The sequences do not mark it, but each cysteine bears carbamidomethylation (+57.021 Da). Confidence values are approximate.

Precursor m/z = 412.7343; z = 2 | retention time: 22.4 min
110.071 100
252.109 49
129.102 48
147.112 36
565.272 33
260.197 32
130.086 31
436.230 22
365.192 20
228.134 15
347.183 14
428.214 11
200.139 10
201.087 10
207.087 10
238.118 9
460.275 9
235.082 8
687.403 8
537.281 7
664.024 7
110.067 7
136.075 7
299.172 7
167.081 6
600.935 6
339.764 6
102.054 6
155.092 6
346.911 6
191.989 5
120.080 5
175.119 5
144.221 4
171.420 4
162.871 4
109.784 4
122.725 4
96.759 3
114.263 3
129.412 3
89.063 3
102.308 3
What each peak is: imm(H) (110.071), b2+ (252.109), y1-H2O+ (129.102), y1+ (147.112), b5+ (565.272), y2+ (260.197), y1-NH3+ (130.086), b4+ (436.230), b3+ (365.192), internal NI (228.134), b3-H2O+ (347.183), internal NIAE (428.214), internal NI-CO (200.139), internal AE (201.087), y4+ (460.275), b2-NH3+ (235.082), y6+ (687.403), a5+ (537.281), internal NIA (299.172), imm(E) (102.054)
Best hit: HNIAELK (prob. 99%)
Modifications: none
Formula: C36H61N11O11
Mass error: -1.4 ppm
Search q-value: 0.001
Source protein: Uncharacterized protein (Fjoh_0910, A5FLG9)
Residues the ladder does not order: none

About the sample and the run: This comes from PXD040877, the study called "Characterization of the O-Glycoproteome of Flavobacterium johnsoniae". Species sampled: Flavobacterium johnsoniae UW101. Sample conditions: strain: UW101; extract: SDS-PAGE gel bands, trypsin digest. Proteins were proteolysed with trypsin. Source instrument: Orbitrap Fusion Lumos.